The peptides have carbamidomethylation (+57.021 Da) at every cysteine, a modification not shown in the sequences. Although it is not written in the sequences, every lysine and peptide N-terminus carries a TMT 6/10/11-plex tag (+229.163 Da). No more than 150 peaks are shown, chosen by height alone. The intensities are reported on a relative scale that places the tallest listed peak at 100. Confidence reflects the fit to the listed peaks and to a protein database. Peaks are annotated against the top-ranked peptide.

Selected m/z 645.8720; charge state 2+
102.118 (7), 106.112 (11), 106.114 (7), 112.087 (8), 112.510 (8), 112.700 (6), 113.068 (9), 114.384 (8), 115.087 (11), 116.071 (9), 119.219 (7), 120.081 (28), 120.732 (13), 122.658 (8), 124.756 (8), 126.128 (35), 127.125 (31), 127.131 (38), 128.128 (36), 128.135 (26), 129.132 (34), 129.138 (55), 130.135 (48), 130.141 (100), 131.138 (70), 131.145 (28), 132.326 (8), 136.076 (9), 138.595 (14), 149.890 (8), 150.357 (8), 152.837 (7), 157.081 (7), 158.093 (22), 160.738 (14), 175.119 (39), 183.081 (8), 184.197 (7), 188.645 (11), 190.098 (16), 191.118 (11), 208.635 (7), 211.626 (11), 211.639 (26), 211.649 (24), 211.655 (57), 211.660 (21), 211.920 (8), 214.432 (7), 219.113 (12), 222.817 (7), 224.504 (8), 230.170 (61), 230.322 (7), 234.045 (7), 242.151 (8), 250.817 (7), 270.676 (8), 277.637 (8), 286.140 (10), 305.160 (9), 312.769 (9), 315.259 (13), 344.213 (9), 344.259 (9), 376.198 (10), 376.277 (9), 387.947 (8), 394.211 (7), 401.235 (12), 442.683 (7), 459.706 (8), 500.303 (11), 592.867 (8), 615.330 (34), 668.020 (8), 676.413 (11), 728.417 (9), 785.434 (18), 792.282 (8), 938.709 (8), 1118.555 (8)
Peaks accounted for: 112.087 -> immonium R-NH3 | 120.081 -> immonium F | 126.128 -> reporter | 127.125 -> reporter | 127.131 -> reporter | 128.128 -> reporter | 128.135 -> reporter | 129.132 -> reporter | 129.138 -> reporter | 130.135 -> reporter | 130.141 -> reporter | 131.138 -> reporter | 131.145 -> reporter | 158.093 -> y1-NH3 | 175.119 -> y1 | 230.170 -> intact tag | 242.151 -> int GIA | 286.140 -> int DLG | 305.160 -> y2-NH3 | 344.213 -> b1 | 376.198 -> y3-NH3 | 401.235 -> b2 | 500.303 -> b3 | 615.330 -> b4 | 676.413 -> y6 | 728.417 -> b5 | 785.434 -> b6
Best match: NGVDLGIAFR
How sure: 99%
Modified residues: only the fixed ones
Calculated mass: 1289.7295 Da
Precursor mass error: -0.0 ppm
Intensity explained: 58%
Observed mass: 1289.729 Da

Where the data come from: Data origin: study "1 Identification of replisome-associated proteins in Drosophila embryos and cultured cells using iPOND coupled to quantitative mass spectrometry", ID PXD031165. The sample was sourced from Drosophila melanogaster. Protease used: trypsin. Note that fragmentation was by HCD.